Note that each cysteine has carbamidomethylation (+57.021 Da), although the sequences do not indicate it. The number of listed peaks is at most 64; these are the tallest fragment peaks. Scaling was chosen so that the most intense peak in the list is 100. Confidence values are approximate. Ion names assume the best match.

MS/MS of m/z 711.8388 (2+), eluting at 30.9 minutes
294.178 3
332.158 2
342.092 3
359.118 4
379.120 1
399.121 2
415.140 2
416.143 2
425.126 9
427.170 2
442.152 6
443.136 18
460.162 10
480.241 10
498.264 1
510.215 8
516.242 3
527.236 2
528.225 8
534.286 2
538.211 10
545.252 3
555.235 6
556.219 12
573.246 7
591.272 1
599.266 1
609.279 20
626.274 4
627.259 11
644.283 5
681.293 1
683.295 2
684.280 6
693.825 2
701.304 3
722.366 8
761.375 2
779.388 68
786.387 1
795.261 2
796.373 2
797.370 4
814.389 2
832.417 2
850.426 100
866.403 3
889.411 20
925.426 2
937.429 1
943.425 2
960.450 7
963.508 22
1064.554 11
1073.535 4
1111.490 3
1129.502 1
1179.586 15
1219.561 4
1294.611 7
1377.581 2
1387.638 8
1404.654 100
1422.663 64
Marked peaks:
y8: 850.426
y7: 779.388
prec: 1422.663
y9: 963.508
y5: 609.279
b4-NH3: 443.136
y11: 1179.586
b5-NH3: 556.219
b6-NH3: 627.259
y10: 1064.554
b4: 460.162
y4: 480.241
y6: 722.366
b5: 573.246
y12: 1294.611
b4-H2O: 442.152
b7-NH3: 684.280
b5-H2O: 555.235
b6: 644.283
b6-H2O: 626.274
b8-NH3: 797.370
b3: 359.118
b11-H2O: 1111.490
a5: 545.252
b7: 701.304
y2: 294.178
b3-NH3: 342.092
y8-H2O: 832.417
b7-H2O: 683.295
b8-H2O: 796.373
b8: 814.389
y7-H2O: 761.375
b9: 943.425
b9-H2O: 925.426
b11: 1129.502
y5-H2O: 591.272
Sequence: QDDTIAGIEGEFK (near certain)
PTMs: none
Elemental formula: C61H95N15O24
Calculated mass: 1421.6674 Da
Bond coverage: 10 of 12
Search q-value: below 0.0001
Source protein: Uncharacterized protein (PDIGIT_LOCUS7175, A0A9W4UFV2)
Residues: 218-230
Species: Periconia digitata
Neutral mass: 1421.663 Da
Residues the ladder does not order: G10-E11, F12-K13

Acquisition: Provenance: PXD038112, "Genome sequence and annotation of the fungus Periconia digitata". Sample: Periconia digitata. Protease: trypsin. Measurements were performed with timsTOF Pro as the instrument.